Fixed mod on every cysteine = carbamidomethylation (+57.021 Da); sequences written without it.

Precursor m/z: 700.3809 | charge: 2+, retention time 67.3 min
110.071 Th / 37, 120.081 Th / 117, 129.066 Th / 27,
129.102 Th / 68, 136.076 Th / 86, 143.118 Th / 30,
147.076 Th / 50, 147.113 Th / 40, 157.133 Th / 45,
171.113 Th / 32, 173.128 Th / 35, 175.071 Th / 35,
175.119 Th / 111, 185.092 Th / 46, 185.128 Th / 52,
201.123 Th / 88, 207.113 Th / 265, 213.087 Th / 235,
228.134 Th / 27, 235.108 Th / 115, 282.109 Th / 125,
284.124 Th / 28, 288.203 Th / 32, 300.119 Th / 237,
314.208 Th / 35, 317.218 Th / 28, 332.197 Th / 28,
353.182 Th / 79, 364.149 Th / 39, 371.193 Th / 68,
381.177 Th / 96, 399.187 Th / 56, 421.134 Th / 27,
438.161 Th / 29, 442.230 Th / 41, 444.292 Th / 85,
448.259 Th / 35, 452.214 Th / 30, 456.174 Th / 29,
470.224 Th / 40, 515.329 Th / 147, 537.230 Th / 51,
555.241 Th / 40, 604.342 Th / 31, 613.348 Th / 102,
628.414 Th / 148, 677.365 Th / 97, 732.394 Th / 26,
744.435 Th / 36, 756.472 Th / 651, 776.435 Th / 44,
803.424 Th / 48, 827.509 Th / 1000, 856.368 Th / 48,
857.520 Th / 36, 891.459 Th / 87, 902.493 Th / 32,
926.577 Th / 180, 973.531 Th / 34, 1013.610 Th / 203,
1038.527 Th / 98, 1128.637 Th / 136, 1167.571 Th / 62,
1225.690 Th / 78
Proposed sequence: SSPN[+0.9840]SVAGALAGVLR (prob. 0.99)
Formula: C59H102N18O21; Calculated monoisotopic mass: 1398.7467 Da; Share of listed intensity explained: 66%; Bond coverage: 11 of 14; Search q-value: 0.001; Residues whose order the peaks leave open: G8-A9, G12-V13
Annotated peaks:
- y9+, 827.509
- y8+, 756.472
- int SPN[+0.9840], 300.119
- int PN[+0.9840], 213.087
- y11+, 1013.610
- y10+, 926.577
- y6+, 628.414
- y5+, 515.329
- y12+, 1128.637
- int SPN[+0.9840]-H2O, 282.109
- y1+, 175.119
- y13++, 613.348
- y4+, 444.292
- y13+, 1225.690
- int PN[+0.9840]SV, 399.187
- int AL, 185.128
- a2+, 147.076
- int SP, 185.092
- int AL-CO, 157.133
- b6-H2O+, 555.241
- int PN[+0.9840]SVA, 470.224
- b2+, 175.071
- int VA, 171.113
- y2+, 288.203
- y13-H2O++, 604.342
- int VA-CO, 143.118
- b5-H2O+, 456.174
- int AG, 129.066
- int VAG, 228.134

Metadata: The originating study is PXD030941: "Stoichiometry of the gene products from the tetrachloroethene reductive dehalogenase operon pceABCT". This sample is of Dehalobacter restrictus origin. Protein cleavage by trypsin. Mass spectrometer: Orbitrap Exploris 480. Fragmentation method: HCD.